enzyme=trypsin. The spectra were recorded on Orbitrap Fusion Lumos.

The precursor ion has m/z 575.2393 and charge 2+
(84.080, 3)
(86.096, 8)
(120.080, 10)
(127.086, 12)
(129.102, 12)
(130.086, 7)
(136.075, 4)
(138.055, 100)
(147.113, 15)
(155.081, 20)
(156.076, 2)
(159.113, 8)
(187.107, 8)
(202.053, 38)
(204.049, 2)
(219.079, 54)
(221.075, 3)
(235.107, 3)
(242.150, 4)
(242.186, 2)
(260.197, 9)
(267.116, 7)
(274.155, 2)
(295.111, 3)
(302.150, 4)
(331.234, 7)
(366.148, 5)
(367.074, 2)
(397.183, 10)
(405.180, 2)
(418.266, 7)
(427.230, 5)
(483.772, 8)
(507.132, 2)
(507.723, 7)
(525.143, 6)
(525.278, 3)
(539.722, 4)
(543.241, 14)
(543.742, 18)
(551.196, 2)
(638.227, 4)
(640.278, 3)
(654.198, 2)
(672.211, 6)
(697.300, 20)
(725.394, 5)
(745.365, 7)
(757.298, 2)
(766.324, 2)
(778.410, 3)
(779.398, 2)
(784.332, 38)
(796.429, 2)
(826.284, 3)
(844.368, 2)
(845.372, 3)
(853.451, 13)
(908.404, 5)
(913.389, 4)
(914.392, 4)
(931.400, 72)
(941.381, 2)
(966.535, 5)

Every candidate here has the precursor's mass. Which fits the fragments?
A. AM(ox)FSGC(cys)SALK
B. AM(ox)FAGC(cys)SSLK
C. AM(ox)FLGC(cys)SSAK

AM(ox)FSGC(cys)SALK, choice A. The counts of b and y ions that match are 11 for A, 7 for B and 6 for C.

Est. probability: 0.90
Marked peaks: imm K-NH3 at 84.08, imm L/I at 86.10, imm F at 120.08, y1-H2O at 129.10, y1-NH3 at 130.09, y1 at 147.11, b2-CH4SO at 155.08, b2 at 219.08, int FS at 235.11, y2-H2O at 242.19, y2 at 260.20, int M(ox)F-CO at 267.12, int M(ox)F at 295.11, b3-CH4SO at 302.15, y3 at 331.23, b3 at 366.15, int SGC(cys) at 367.07, y4 at 418.27, y9-CH4SO++ at 507.72, y9++ at 539.72, parent-CH4SO++ at 543.24, parent-CH4SO++ 13C at 543.74, y5 at 640.28, y6 at 697.30, y7-H2O at 766.32, y7 at 784.33, b8-CH4SO at 826.28, y8-H2O at 913.39, y8-H2O 13C at 914.39, y8 at 931.40